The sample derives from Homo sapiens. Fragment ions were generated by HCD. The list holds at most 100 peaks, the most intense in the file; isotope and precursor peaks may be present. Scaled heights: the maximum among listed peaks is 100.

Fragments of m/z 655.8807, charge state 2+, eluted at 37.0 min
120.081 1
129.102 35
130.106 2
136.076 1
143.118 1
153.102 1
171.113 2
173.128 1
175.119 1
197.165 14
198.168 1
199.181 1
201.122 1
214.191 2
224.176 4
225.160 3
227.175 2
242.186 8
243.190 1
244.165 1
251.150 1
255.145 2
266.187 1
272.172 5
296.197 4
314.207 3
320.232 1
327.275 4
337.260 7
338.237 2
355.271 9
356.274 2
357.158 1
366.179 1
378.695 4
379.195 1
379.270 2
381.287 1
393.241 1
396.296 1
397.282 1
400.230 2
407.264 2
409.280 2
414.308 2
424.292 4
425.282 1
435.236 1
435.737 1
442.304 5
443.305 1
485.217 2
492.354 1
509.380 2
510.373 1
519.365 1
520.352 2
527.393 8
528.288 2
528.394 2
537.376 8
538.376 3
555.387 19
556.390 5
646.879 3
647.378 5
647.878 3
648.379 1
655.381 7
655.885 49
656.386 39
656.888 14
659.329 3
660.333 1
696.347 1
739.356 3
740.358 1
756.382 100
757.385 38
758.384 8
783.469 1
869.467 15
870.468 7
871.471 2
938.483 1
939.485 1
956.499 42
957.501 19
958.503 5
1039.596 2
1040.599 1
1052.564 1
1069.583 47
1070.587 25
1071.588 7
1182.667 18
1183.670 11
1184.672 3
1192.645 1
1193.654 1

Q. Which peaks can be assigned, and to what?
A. y1 = 175.119, y2 = 272.172, y3 = 400.230, y4 = 528.288, y5 = 659.329, y6 = 756.382, y6 2+ = 378.695, y7 = 869.467, y7 2+ = 435.236, y8 = 956.499, y9 = 1069.583, y10 = 1182.667, b2 = 242.186, b3 = 355.271, b4 = 442.304, b5 = 555.387, b9 = 1039.596, y2-NH3 = 255.145, y6-NH3 = 739.356, y8-H2O = 938.483, y9-NH3 = 1052.564, b2-H2O = 224.176, b2-NH3 = 225.160, b3-H2O = 337.260, b4-H2O = 424.292, b5-H2O = 537.376, a2 = 214.191, a3 = 327.275, a4 = 414.308, a5 = 527.393, precursor-H2O 2+ = 646.879, precursor 2+ = 655.885, internal LS-CO = 173.128, internal LL-CO = 199.181, internal LS = 201.122, internal LL = 227.175, internal LLS-H2O = 296.197, internal LLS = 314.207, internal PMQ = 357.158, internal PMQQ = 485.217, b2 iso1 = 243.190, b3 iso1 = 356.274, y6 2+ iso1 = 379.195, y7 2+ iso1 = 435.737, b4 iso1 = 443.305, a5 iso1 = 528.394, b5-H2O iso1 = 538.376, b5 iso1 = 556.390, precursor 2+ iso1 = 656.386, precursor 2+ iso2 = 656.888, y5 iso1 = 660.333, y6-NH3 iso1 = 740.358, y6 iso1 = 757.385, y6 iso2 = 758.384, y7 iso1 = 870.468, y7 iso2 = 871.471, y8-H2O iso1 = 939.485, y8 iso1 = 957.501, y8 iso2 = 958.503, b9 iso1 = 1040.599, y9 iso1 = 1070.587, y9 iso2 = 1071.588, y10 iso1 = 1183.670, y10 iso2 = 1184.672

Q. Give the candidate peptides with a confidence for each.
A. KLLSLPMQQPR
Est. probability: 0.99

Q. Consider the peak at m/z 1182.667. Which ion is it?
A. Ion: y10. m/z: 1182.667. Corresponds to the last 10 residues (LLSLPMQQPR), charge 1+.

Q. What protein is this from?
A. CMP-N-acetylneuraminate-beta-galactosamide-alpha-2,3-sialyltransferase 4 (ST3GAL4, Q11206), residues 243 to 253.

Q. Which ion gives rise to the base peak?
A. You are looking at y6 at m/z 756.382, which corresponds to the last 6 residues (PMQQPR), charge 1+.

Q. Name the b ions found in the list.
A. b2, b3, b4, b5 and b9.